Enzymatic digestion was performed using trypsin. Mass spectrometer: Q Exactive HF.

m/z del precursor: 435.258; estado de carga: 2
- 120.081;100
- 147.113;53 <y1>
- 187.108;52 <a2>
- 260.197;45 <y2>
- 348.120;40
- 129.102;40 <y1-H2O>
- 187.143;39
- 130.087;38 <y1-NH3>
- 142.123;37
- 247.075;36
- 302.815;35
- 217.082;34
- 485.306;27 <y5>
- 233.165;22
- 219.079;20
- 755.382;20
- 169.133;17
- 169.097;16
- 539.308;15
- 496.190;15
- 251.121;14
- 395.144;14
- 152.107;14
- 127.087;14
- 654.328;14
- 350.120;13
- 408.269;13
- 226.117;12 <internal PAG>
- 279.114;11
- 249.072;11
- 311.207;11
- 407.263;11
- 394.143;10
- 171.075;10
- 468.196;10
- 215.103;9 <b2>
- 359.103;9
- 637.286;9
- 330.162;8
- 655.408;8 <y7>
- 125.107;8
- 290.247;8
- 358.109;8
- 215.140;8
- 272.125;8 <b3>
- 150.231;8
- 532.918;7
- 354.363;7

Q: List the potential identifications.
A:
1) DVGIPAGLK (0.98)

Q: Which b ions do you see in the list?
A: b2 and b3.

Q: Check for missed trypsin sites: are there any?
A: No missed sites.

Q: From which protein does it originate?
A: Probable alcohol dehydrogenase (PMI0657, B4ESZ6, Proteus mirabilis), residues 333 to 341.

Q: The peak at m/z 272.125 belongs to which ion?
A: The peak at m/z 272.125 belongs to b3, i.e. the first 3 residues (DVG), charge 1+.